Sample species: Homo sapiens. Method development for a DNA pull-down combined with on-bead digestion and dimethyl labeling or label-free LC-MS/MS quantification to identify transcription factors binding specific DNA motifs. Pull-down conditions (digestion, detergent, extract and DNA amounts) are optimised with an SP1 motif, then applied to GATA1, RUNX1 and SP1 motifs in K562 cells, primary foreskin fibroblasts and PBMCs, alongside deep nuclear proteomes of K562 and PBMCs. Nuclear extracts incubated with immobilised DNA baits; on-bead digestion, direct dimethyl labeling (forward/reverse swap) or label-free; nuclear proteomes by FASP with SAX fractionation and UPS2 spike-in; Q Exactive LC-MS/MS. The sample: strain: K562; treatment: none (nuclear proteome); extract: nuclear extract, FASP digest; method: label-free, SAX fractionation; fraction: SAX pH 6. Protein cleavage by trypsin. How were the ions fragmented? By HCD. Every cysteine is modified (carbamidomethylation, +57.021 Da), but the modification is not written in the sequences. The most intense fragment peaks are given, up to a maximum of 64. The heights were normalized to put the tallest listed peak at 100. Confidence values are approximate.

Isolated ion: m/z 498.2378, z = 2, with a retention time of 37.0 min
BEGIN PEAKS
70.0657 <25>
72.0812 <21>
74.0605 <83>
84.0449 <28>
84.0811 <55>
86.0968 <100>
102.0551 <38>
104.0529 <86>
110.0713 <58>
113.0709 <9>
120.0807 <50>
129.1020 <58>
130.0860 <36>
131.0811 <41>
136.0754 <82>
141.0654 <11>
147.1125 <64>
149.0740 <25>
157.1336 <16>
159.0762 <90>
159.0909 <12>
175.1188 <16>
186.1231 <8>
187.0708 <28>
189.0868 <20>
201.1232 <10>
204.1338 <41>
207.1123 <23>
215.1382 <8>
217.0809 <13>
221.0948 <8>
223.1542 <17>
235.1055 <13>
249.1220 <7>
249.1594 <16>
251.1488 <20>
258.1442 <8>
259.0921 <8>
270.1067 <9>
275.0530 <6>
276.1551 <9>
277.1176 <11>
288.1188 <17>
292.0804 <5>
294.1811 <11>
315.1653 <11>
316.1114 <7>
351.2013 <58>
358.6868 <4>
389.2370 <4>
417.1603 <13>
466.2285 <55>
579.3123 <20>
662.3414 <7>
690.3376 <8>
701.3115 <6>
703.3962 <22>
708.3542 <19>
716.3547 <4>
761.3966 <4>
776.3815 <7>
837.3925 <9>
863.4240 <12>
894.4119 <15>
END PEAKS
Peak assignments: {"a1": 74.0605, "immonium E-H2O": 84.0449, "immonium K-NH3": 84.0811, "immonium L/I": 86.0968, "immonium E": 102.0551, "immonium F": 120.0807, "y1-H2O": 129.1020, "y1-NH3": 130.0860, "a2": 131.0811, "b2-H2O": 141.0654, "y1": 147.1125, "b2": 159.0762, "y2-H2O": 186.1231, "internal GE": 187.0708, "y2": 204.1338, "internal EE": 259.0921, "b3-H2O": 270.1067, "b3": 288.1188, "internal GEE": 316.1114, "y3": 351.2013, "b4": 417.1603, "y4": 466.2285, "y5": 579.3123, "y6-H2O": 690.3376, "y6": 708.3542, "y7": 837.3925, "y8": 894.4119}
Candidate: TGEEIN[Deamidated]FGK - near certain
Modified residues: deamidation on N6 | Error: +0.3 ppm | From protein: Double-strand break repair protein MRE11 (MRE11, P49959) | Protein positions: 408-416 | Species: Homo sapiens | Precursor neutral mass: 994.461 Da | Residues the ladder does not order: none